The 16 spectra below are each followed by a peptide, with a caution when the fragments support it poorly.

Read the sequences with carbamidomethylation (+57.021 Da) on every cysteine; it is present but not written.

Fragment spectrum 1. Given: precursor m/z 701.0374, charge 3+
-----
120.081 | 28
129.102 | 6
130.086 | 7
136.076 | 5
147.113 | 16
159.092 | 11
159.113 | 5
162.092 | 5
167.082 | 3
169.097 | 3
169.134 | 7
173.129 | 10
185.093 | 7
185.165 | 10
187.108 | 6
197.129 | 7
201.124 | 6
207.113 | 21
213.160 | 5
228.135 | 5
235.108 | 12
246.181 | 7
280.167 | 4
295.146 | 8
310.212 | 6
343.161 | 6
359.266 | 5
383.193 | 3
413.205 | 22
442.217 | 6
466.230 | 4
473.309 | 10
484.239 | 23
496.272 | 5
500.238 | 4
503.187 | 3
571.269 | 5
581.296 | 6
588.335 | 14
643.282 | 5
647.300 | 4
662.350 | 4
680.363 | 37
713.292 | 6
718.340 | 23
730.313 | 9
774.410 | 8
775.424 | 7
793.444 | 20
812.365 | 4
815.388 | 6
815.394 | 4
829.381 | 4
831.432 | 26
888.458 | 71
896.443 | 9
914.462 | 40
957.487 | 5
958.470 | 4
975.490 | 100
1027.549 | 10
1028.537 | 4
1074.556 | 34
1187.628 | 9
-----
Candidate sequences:
  FSPSLDAPVIVSGGWDNLVK, 99%
Explained intensity: 79%
Bond coverage: 15 of 19
Protein: Small ribosomal subunit protein RACK1 (P69103)
Explained peaks: {"147.113": "y1", "246.181": "y2", "359.266": "y3", "473.309": "y4", "588.335": "y5", "774.410": "y6", "831.432": "y7", "888.458": "y8", "975.490": "y9", "1074.556": "y10", "235.108": "b2", "647.300": "b6", "718.340": "b7", "815.394": "b8", "914.462": "b9", "1027.549": "b10", "129.102": "y1-H2O", "130.086": "y1-NH3", "957.487": "y9-H2O", "958.470": "y9-NH3", "896.443": "b9-H2O", "207.113": "a2", "159.113": "internal-VS-CO", "167.082": "internal-SP-H2O", "169.097": "internal-AP", "169.134": "internal-PV-CO", "173.129": "internal-SL-CO", "185.093": "internal-SP", "185.165": "internal-VI-CO", "187.108": "internal-VS", "197.129": "internal-PV", "201.124": "internal-SL", "213.160": "internal-VI", "228.135": "internal-NL", "310.212": "internal-PVI", "343.161": "internal-DNL", "383.193": "internal-DAPV", "413.205": "internal-PSLD", "484.239": "internal-PSLDA", "581.296": "internal-PSLDAP", "120.081": "imm(F)", "159.092": "imm(W)"}

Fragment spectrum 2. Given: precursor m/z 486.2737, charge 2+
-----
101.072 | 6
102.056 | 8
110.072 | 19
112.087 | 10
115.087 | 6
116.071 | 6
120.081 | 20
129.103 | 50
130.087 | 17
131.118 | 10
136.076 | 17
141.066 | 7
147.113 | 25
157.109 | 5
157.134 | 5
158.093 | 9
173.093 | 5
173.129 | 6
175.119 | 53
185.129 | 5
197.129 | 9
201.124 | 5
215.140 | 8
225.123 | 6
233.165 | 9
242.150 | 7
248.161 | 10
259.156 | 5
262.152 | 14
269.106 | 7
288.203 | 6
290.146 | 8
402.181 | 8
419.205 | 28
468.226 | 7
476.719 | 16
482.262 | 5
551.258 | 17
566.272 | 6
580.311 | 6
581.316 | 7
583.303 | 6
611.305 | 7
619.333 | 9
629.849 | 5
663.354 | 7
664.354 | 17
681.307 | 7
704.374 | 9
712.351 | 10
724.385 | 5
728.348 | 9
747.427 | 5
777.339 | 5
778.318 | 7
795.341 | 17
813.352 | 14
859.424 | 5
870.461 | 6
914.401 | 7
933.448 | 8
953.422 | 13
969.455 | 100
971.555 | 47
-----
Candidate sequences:
  [Gln->pyro-Glu]-QLKEELTK, 90%
Explained intensity: 20%
Bond coverage: 6 of 7
Protein: Intraflagellar transport protein-like protein (Tb07.28B13.700, Q57WF2)
Explained peaks: {"147.113": "y1", "248.161": "y2", "619.333": "y5", "747.427": "y6", "225.123": "b2", "482.262": "b4", "611.305": "b5", "724.385": "b6", "129.103": "y1-H2O", "130.087": "y1-NH3", "197.129": "a2", "101.072": "imm(Q)", "102.056": "imm(E)"}

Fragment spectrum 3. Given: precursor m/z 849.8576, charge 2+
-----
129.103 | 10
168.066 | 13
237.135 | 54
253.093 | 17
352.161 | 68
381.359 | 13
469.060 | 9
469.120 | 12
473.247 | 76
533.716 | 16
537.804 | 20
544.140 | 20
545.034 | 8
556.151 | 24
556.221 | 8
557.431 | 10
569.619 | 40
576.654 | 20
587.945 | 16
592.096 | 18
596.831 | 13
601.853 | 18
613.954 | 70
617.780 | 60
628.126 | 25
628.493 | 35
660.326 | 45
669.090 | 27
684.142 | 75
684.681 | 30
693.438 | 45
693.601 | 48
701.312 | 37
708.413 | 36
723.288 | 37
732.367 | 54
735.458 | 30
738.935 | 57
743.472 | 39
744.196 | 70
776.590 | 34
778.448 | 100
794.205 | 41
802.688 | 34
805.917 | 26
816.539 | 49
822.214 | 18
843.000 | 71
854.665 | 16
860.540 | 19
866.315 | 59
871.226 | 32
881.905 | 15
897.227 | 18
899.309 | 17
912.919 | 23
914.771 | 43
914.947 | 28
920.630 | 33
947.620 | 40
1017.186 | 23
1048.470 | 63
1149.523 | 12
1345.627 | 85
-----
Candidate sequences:
  GEM[Oxidation]SETGCVSTAPGGSR, 90%
Explained intensity: 9%
Bond coverage: 4 of 16
Protein: Ubiquitin-activating enzyme E1, putative (Tb08.26A17.680, Q57XC5)
Explained peaks: {"473.247": "y5", "732.367": "y8", "1048.470": "y11", "1149.523": "y12"}

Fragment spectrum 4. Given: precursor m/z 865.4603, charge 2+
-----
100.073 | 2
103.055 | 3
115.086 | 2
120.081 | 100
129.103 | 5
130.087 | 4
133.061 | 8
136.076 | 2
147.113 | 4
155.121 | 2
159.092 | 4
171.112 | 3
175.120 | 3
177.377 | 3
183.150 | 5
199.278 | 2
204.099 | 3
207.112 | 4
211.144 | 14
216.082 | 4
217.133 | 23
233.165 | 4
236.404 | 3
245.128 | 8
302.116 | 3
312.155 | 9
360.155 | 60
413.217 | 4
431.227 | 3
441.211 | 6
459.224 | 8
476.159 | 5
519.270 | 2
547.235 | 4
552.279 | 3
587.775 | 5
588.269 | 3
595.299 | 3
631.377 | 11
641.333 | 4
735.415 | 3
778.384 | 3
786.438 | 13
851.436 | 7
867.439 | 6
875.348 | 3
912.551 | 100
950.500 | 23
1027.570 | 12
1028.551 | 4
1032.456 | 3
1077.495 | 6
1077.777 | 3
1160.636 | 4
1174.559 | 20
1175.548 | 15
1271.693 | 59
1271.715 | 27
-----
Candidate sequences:
  [Gln->pyro-Glu]-QLSFPFDPAILNEKK, 90%
Explained intensity: 64%
Bond coverage: 6 of 14
Protein: Uncharacterized protein (Tb11.47.0007, Q387B0)
Explained peaks: {"147.113": "y1", "631.377": "y5", "912.551": "y8", "1027.570": "y9", "1271.693": "y11", "312.155": "b3", "459.224": "b4", "129.103": "y1-H2O", "130.087": "y1-NH3", "207.112": "b2-H2O", "441.211": "b4-H2O", "431.227": "a4", "217.133": "internal-FP-CO", "245.128": "internal-FP", "360.155": "internal-PFD", "641.333": "internal-PFDPAI", "120.081": "imm(F)"}

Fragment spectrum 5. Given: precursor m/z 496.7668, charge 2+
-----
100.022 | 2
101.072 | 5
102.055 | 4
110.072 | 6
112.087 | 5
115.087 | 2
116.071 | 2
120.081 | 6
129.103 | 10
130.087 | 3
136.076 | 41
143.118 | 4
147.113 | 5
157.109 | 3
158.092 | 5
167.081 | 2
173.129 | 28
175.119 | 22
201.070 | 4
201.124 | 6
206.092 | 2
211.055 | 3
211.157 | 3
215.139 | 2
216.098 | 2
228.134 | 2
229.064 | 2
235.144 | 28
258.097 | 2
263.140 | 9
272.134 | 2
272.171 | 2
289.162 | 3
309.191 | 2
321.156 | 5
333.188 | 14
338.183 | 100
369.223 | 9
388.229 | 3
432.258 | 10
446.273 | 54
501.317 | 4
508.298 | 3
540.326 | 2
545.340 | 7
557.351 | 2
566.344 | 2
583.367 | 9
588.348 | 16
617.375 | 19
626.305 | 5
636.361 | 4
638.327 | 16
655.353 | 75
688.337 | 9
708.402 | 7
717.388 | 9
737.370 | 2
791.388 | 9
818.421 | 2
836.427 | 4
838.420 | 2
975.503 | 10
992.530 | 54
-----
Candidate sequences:
  RVNLGDYR, 98%
Explained intensity: 48%
Bond coverage: 4 of 7
Explained peaks: {"175.119": "y1", "338.183": "y2", "836.427": "y7", "540.326": "b5", "655.353": "b6", "818.421": "b7", "157.109": "y1-H2O", "158.092": "y1-NH3", "321.156": "y2-NH3", "638.327": "b6-NH3", "992.530": "prec", "112.087": "imm(R-NH3)", "136.076": "imm(Y)"}

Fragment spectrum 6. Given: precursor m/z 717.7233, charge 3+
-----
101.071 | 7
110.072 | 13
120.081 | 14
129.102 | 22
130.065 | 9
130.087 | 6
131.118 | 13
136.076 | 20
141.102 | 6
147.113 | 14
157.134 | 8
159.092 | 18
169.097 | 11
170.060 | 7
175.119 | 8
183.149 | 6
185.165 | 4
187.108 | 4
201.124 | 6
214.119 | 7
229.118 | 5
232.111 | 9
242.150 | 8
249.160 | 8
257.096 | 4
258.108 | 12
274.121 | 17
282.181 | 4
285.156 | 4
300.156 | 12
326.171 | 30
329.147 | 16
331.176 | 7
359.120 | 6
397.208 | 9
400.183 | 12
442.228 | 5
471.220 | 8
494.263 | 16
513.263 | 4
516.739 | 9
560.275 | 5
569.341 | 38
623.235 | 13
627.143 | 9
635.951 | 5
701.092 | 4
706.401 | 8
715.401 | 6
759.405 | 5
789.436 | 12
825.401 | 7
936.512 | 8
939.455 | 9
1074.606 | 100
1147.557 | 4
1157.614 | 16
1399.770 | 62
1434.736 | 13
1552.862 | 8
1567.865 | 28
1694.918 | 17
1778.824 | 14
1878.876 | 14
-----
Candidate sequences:
  IADAAAAPAPLDPSIAHPPISR, 90%
Explained intensity: 48%
Bond coverage: 9 of 21
Protein: RNA-binding protein RBP10, putative (Tb08.28F14.40, Q57W93)
Explained peaks: {"175.119": "y1", "569.341": "y5", "706.401": "y6", "1074.606": "y10", "1399.770": "y13", "1567.865": "y15", "300.156": "b3", "442.228": "b5", "513.263": "b6", "936.512": "b20-H2O²⁺", "157.134": "a2", "214.119": "internal-AAA", "258.108": "internal-ADA", "282.181": "internal-APL", "285.156": "internal-AAAA", "326.171": "internal-PLD", "329.147": "internal-ADAA", "397.208": "internal-APLD", "494.263": "internal-PAPLD", "110.072": "imm(H)"}

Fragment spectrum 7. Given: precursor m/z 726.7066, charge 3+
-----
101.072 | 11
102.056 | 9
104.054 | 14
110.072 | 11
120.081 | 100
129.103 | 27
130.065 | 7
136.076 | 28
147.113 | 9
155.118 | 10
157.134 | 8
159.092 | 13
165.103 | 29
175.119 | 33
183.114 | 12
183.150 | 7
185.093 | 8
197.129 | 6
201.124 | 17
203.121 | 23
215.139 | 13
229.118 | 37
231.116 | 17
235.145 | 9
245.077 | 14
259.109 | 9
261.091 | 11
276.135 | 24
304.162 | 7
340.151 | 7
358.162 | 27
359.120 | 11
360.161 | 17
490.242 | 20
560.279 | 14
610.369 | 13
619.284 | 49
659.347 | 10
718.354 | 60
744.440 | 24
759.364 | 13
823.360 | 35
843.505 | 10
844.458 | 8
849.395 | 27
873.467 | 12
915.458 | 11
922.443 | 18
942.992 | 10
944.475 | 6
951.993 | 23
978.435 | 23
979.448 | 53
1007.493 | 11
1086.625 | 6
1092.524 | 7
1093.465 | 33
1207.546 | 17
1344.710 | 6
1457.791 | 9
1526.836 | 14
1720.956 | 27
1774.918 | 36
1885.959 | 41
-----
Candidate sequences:
  FQQSTEIEEDKVTNQLLR, 99%
Explained intensity: 30%
Bond coverage: 9 of 17
Protein: Uncharacterized protein (Tb04.1H19.550, Q584F9)
Explained peaks: {"175.119": "y1", "744.440": "y6", "843.505": "y7", "1086.625": "y9", "1344.710": "y11", "1457.791": "y12", "844.458": "y14²⁺", "1774.918": "y15", "951.993": "y16²⁺", "276.135": "b2", "1885.959": "y16-NH3", "942.992": "y16-H2O²⁺", "259.109": "b2-NH3", "759.364": "b13-H2O²⁺", "101.072": "imm(Q)", "102.056": "imm(E)", "120.081": "imm(F)"}

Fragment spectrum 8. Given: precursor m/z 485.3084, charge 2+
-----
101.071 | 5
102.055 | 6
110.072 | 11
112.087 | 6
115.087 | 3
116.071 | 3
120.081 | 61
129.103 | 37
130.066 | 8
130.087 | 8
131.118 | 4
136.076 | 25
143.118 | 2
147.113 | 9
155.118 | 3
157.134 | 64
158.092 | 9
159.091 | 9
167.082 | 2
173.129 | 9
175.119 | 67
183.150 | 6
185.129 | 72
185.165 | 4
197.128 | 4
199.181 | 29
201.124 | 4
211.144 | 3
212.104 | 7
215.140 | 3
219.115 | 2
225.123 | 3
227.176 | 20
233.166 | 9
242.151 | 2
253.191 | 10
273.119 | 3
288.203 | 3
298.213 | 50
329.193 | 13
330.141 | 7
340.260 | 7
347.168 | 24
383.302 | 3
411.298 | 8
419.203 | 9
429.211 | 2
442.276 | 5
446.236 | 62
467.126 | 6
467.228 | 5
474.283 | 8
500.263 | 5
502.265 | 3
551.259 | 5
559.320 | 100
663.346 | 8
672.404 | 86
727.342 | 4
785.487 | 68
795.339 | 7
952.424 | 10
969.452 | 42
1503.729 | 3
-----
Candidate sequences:
  ALLLLVGDR, 99%
Explained intensity: 64%
Bond coverage: 6 of 8
Protein: RNA cytidine acetyltransferase (Tb05.3C6.740, Q582B4)
Explained peaks: {"175.119": "y1", "347.168": "y3", "446.236": "y4", "559.320": "y5", "672.404": "y6", "785.487": "y7", "185.129": "b2", "298.213": "b3", "411.298": "b4", "158.092": "y1-NH3", "273.119": "y2-NH3", "330.141": "y3-NH3", "429.211": "y4-NH3", "157.134": "a2", "383.302": "a4", "199.181": "internal-LL-CO", "227.176": "internal-LL", "340.260": "internal-LLL", "112.087": "imm(R-NH3)"}

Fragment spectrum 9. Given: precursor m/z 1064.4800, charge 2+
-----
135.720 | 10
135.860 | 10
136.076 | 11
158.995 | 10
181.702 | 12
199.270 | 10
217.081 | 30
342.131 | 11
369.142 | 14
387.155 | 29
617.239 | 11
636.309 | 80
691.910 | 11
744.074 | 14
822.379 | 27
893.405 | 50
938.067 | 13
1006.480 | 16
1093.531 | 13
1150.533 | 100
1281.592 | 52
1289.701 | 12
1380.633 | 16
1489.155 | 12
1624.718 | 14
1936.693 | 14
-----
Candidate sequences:
  DTSTVEDVMGSLAADGGEFAR, 99%
Explained intensity: 71%
Bond coverage: 10 of 20
Protein: 3-hydroxyisobutyryl-CoA hydrolase (Tb11.01.8200, Q381D8)
Explained peaks: {"636.309": "y6", "822.379": "y8", "893.405": "y9", "1006.480": "y10", "1093.531": "y11", "1150.533": "y12", "1281.592": "y13", "1380.633": "y14", "1624.718": "y16", "217.081": "b2", "387.155": "b4-H2O"}

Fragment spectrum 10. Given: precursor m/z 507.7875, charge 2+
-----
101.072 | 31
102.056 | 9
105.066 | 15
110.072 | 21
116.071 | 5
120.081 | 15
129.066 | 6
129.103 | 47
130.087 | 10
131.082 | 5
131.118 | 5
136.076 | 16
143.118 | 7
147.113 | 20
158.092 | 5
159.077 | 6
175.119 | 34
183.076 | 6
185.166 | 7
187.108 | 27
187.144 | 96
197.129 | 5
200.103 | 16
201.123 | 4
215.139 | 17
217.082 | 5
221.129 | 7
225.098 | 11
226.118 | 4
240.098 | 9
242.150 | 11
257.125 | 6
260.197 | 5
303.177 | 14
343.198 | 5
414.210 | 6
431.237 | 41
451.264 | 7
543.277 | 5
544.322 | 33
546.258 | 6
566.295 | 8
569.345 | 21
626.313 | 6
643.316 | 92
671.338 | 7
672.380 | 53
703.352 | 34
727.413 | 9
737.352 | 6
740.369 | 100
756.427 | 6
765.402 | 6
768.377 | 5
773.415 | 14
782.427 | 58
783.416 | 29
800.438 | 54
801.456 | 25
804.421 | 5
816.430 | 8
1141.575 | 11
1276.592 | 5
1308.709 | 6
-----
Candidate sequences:
  TLQQLQQR, 99%
Explained intensity: 36%
Bond coverage: 6 of 7
Protein: 33 kDa inner dynein arm light chain, axonemal, putative (Tb10.26.0070, Q389G1)
Explained peaks: {"175.119": "y1", "303.177": "y2", "431.237": "y3", "544.322": "y4", "672.380": "y5", "800.438": "y6", "215.139": "b2", "343.198": "b3", "158.092": "y1-NH3", "414.210": "y3-NH3", "783.416": "y6-NH3", "197.129": "b2-H2O", "187.144": "a2", "101.072": "imm(Q)"}

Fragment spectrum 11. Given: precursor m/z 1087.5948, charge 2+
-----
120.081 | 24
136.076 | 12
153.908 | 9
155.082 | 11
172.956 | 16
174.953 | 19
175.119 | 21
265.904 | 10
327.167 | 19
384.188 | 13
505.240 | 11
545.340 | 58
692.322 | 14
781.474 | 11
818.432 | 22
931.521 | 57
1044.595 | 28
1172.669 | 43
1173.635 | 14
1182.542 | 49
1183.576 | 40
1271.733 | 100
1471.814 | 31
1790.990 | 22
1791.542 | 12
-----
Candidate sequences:
  GPTQFTASIVQIITGDTLGVR, 90%
Explained intensity: 63%
Bond coverage: 9 of 20
Protein: Uncharacterized protein (Tb11.01.5780, Q382B8)
Explained peaks: {"175.119": "y1", "545.340": "y5", "818.432": "y8", "931.521": "y9", "1044.595": "y10", "1172.669": "y11", "1271.733": "y12", "1790.990": "y17", "155.082": "b2", "384.188": "b4", "327.167": "internal-PTQ", "120.081": "imm(F)"}

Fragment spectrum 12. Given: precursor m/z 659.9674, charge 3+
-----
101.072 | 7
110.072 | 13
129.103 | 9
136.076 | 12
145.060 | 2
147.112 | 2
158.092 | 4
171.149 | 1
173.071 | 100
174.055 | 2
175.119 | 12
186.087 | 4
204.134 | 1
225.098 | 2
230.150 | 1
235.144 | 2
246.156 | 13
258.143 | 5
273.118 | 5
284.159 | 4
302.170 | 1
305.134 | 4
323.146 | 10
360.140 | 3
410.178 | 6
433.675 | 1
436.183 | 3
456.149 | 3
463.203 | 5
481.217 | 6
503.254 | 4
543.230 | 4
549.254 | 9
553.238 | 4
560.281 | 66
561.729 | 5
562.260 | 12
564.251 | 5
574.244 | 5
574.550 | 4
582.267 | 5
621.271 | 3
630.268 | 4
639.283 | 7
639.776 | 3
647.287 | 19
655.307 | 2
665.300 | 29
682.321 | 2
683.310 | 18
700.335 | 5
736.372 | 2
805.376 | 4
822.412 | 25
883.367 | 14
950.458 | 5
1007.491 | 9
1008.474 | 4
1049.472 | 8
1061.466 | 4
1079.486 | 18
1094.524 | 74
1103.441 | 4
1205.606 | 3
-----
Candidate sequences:
  TDQKHGCGGGFDEMVLAR, 60%
Explained peaks: {"175.119": "y1", "246.156": "y2", "1094.524": "y10", "158.092": "y1-NH3", "647.287": "y12-H2O²⁺", "433.675": "b8-H2O²⁺", "101.072": "imm(Q)", "110.072": "imm(H)"}

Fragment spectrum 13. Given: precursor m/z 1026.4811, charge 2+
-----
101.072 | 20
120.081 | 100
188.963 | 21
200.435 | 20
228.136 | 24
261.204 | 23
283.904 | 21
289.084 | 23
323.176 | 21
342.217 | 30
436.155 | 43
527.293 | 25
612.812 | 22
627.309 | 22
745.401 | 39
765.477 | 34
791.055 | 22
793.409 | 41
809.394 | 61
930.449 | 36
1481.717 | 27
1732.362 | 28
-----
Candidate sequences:
  [Acetyl]-MDFLDETVIHPM[Oxidation]TAFAR, 60%
Explained peaks: {"809.394": "y7", "289.084": "b2", "436.155": "b3", "745.401": "y7-CH4SO", "120.081": "imm(F)"}

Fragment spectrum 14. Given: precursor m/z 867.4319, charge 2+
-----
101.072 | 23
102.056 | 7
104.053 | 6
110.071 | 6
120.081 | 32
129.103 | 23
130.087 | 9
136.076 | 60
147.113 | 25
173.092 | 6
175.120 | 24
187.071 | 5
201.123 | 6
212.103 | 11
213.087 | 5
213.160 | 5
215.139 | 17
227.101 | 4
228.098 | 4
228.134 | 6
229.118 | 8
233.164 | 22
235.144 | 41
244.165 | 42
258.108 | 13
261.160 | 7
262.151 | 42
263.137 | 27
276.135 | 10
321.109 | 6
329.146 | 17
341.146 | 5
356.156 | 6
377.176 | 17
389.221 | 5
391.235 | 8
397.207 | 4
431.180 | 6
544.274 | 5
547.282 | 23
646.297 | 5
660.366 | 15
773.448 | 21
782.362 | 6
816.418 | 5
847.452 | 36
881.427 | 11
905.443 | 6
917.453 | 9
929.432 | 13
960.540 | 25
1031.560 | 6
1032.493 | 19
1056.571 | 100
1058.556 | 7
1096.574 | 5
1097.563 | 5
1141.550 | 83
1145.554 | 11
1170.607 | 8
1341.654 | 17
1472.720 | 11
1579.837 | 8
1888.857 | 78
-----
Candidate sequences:
  LFQEAIDTAVESADPK, 99%
Explained intensity: 22%
Bond coverage: 9 of 15
Protein: Clathrin heavy chain (Tb10.70.0830, Q38B01)
Explained peaks: {"147.113": "y1", "244.165": "y2", "646.297": "y6", "816.418": "y8", "917.453": "y9", "1032.493": "y10", "1145.554": "y11", "261.160": "b2", "389.221": "b3", "129.103": "y1-H2O", "130.087": "y1-NH3", "233.164": "a2", "101.072": "imm(Q)", "102.056": "imm(E)", "120.081": "imm(F)"}

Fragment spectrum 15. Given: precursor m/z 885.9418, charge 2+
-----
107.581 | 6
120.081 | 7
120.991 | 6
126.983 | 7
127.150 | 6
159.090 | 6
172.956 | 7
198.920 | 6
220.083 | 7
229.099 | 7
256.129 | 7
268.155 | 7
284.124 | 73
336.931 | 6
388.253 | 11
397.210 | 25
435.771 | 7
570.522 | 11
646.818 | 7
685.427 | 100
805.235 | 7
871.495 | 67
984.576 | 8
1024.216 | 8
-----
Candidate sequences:
  CIDDPGELWPSLLQK, 90%
Explained intensity: 71%
Bond coverage: 4 of 14
Protein: Calpain, putative (Tb08.28A12.350, Q57WJ7)
Explained peaks: {"388.253": "y3", "685.427": "y6", "871.495": "y7", "984.576": "y8", "284.124": "internal-PGE", "397.210": "internal-PGEL", "159.090": "imm(W)"}

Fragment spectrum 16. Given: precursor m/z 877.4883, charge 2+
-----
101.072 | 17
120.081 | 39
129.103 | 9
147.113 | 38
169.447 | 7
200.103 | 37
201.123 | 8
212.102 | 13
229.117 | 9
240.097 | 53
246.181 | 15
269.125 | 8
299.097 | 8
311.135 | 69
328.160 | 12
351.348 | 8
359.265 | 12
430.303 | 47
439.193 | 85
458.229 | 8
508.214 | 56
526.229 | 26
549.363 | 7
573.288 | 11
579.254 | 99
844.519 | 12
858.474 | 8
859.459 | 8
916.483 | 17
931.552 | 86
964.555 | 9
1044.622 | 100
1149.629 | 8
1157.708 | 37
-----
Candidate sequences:
  [Gln->pyro-Glu]-QQAQSALLSSEVVAIVK, 99%
Explained intensity: 85%
Bond coverage: 12 of 16
Protein: Importin beta-1 subunit, putative (Tb10.70.4720, Q38BV5)
Explained peaks: {"147.113": "y1", "246.181": "y2", "359.265": "y3", "430.303": "y4", "844.519": "y8", "931.552": "y9", "1044.622": "y10", "1157.708": "y11", "240.097": "b2", "311.135": "b3", "439.193": "b4", "526.229": "b5", "129.103": "y1-H2O", "508.214": "b5-H2O", "579.254": "b6-H2O", "212.102": "a2", "200.103": "internal-QA", "201.123": "internal-LS", "229.117": "internal-EV", "328.160": "internal-QAQ", "101.072": "imm(Q)"}

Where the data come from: Species: Trypanosoma brucei. Digestion enzyme: trypsin. The measurements were made on Q Exactive. Peaks come from MaxQuant's processed lists, in which most multiply charged fragments are given as 1+.